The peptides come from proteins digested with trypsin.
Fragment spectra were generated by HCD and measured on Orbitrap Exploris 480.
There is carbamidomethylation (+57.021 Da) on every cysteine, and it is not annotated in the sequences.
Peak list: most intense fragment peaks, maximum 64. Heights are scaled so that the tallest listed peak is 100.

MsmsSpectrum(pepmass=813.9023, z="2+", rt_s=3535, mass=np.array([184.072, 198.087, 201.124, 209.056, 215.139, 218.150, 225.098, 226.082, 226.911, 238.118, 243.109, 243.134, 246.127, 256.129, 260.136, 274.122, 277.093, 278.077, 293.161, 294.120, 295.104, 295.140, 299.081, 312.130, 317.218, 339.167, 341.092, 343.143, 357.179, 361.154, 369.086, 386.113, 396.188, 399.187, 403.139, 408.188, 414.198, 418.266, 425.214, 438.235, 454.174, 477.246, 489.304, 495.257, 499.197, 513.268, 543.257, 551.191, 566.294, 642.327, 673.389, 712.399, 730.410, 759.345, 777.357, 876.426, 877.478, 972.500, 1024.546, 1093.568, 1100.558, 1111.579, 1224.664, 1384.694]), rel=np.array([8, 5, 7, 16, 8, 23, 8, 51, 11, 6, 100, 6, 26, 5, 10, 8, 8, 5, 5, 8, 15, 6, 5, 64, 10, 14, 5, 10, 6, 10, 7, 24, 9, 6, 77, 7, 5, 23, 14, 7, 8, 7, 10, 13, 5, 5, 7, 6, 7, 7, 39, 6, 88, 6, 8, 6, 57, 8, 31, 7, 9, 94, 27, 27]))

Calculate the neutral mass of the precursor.
Result 1625.790 Da; calc: (m/z − 1.00728) × 2.

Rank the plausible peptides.
  NQCISFFGPSATVAK	confident, 99%

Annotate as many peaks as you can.
201.124  y2-NH3
218.150  y2
225.098  b2-H2O
226.082  b2-NH3
238.118  internal PSA-H2O
243.109  b2
246.127  internal CI-CO
256.129  internal PSA
274.122  internal CI
317.218  y3
343.143  internal CIS-H2O
357.179  internal PSAT
361.154  internal CIS
386.113  b3-NH3
403.139  b3
418.266  y4
489.304  y5
495.257  internal ISFF
499.197  b4-NH3
673.389  y7
712.399  y8-H2O
730.410  y8
877.478  y9
1024.546  y10
1093.568  y11-H2O
1111.579  y11
1224.664  y12
1384.694  y13

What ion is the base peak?
The annotation at m/z 243.109 is b2, which stands for the first 2 residues (NQ), charge 1+.